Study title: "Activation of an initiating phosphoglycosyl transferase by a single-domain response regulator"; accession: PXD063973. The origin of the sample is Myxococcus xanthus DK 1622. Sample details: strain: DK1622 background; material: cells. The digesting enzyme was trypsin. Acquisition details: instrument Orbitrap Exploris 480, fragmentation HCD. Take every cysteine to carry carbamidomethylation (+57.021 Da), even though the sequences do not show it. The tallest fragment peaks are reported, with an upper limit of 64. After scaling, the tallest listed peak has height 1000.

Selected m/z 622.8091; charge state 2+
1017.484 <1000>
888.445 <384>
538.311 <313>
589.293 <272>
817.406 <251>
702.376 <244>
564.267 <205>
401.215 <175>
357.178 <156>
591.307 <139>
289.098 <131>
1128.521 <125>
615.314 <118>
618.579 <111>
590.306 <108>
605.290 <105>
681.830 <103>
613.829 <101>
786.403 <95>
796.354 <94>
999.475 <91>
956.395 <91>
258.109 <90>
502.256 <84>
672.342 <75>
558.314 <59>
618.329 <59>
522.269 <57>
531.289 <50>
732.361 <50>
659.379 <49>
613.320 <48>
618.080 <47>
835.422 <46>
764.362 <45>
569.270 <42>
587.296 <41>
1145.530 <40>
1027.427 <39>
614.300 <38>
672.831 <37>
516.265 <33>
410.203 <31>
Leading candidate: VQEADLSTPER, probability 99%
Molecular formula: C51H85N15O21
Monoisotopic mass: 1243.6044 Da
Matched intensity: 58%
Species: Myxococcus xanthus
Interpreted peaks:
1017.484 <1000> y9
888.445 <384> y8
538.311 <313> ?
589.293 <272> y5
817.406 <251> y7
702.376 <244> y6
564.267 <205> y10-H2O++
401.215 <175> y3
357.178 <156> b3
591.307 <139> ?
289.098 <131> ?
1128.521 <125> y10-NH3
615.314 <118> ?
618.579 <111> ?
590.306 <108> ?
605.290 <105> ?
681.830 <103> ?
613.829 <101> ?
786.403 <95> ?
796.354 <94> ?
999.475 <91> y9-H2O
956.395 <91> ?
258.109 <90> int(QE)
502.256 <84> y4
672.342 <75> ?
558.314 <59> ?
618.329 <59> ?
522.269 <57> ?
531.289 <50> ?
732.361 <50> ?
659.379 <49> ?
613.320 <48> ?
618.080 <47> ?
835.422 <46> ?
764.362 <45> ?
569.270 <42> ?
587.296 <41> ?
1145.530 <40> y10
1027.427 <39> ?
614.300 <38> precursor-NH3++
672.831 <37> ?
516.265 <33> ?
410.203 <31> b4-H2O